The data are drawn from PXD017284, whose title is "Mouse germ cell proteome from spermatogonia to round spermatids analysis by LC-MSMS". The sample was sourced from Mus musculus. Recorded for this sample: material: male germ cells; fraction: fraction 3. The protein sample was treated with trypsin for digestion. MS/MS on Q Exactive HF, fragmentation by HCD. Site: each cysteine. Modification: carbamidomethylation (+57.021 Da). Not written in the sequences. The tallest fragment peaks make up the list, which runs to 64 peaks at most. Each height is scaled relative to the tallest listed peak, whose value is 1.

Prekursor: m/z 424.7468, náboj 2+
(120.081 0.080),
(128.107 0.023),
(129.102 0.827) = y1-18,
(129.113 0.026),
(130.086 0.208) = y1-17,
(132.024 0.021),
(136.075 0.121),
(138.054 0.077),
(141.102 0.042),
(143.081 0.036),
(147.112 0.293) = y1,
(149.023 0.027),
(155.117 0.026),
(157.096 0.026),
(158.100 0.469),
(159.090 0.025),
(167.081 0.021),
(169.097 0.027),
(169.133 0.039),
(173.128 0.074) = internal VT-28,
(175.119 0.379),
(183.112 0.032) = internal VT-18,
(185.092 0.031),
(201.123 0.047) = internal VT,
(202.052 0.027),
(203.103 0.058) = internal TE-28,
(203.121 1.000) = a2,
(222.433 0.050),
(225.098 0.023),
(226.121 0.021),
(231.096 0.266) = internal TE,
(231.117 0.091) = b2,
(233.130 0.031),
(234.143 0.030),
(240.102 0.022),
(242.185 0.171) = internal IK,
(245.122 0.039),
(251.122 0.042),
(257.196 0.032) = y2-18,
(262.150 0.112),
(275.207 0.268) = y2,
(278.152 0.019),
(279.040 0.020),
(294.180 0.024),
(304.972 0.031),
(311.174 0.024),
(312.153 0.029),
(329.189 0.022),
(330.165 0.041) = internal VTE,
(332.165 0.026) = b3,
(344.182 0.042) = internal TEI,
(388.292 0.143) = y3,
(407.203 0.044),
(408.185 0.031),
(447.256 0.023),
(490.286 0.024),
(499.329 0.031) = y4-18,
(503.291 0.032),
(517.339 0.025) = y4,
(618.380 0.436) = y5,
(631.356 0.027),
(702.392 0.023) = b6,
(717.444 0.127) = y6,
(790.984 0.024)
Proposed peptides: {"MVTEIKK": 0.99}
Modifications: none
Formula: C37H69N9O11S
Precursor error: -5.5 ppm
Share of listed intensity explained: 65%
Cleavages seen: 6 of 6
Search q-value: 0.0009
Protein match: GMP synthase [glutamine-hydrolyzing] (Gmps, Q3THK7)
Order taken from the database: none